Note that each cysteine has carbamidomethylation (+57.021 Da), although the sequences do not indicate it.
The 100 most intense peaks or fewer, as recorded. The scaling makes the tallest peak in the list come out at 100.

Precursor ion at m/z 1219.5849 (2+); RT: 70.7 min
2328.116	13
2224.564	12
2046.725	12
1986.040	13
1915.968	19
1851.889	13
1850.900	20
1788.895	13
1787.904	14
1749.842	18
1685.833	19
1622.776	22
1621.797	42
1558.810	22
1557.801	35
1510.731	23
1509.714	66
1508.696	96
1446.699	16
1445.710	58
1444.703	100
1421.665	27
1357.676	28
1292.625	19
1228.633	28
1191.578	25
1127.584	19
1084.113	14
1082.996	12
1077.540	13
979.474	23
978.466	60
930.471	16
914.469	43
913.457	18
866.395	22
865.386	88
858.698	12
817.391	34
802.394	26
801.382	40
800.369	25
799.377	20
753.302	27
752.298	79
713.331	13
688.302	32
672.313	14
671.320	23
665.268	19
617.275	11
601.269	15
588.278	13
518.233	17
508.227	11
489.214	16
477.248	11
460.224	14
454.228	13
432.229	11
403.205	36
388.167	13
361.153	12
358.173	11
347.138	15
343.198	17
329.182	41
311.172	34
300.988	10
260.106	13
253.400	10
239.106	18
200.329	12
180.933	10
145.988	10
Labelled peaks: 403.205: y3 | 518.233: y4 | 665.268: y5 | 752.298: y6 | 865.386: y7 | 978.466: y8 | 1077.540: y9 | 1191.578: y10 | 1292.625: y11 | 1421.665: y12 | 1508.696: y13 | 1621.797: y14 | 1749.842: y15 | 1850.900: y16 | 329.182: b3 | 460.224: b4 | 588.278: b5 | 817.391: b7 | 930.471: b8 | 601.269: y5-CH4SO | 688.302: y6-CH4SO | 801.382: y7-CH4SO | 914.469: y8-CH4SO | 1127.584: y10-CH4SO | 1228.633: y11-CH4SO | 1357.676: y12-CH4SO | 1444.703: y13-CH4SO | 311.172: b3-H2O | 671.320: b6-H2O | 672.313: b6-NH3 | 799.377: b7-H2O | 800.369: b7-NH3 | 913.457: b8-NH3 | 432.229: a4 | 260.106: int QM | 343.198: int TQI | 347.138: int SQM | 358.173: int QTQ | 361.153: int MQT | 388.167: int QMQ | 489.214: int QMQT | 753.302: y6 M+1 | 866.395: y7 M+1 | 979.474: y8 M+1 | 1445.710: y13-CH4SO M+1 | 1851.889: y16 M+1
Peptide matches:
#1 LSQMQTQISETNVILSM(ox)DNNR [0.99]
Modifications: oxidation on M17; Molecular formula: C98H168N30O38S2; Backbone bonds with an ion: 16 of 20; Protein's organism: Homo sapiens

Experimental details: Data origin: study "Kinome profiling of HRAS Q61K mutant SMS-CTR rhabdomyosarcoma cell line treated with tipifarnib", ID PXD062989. The origin of the sample is Homo sapiens. Conditions of this sample: strain: SMS-CTR; material: rhabdomyosarcoma cell line; genotype: HRAS Q61K mutant; extract: multiplexed kinase inhibitor bead enrichment. The protein sample was treated with trypsin for digestion. Fragmentation: HCD; instrument: Q Exactive HF.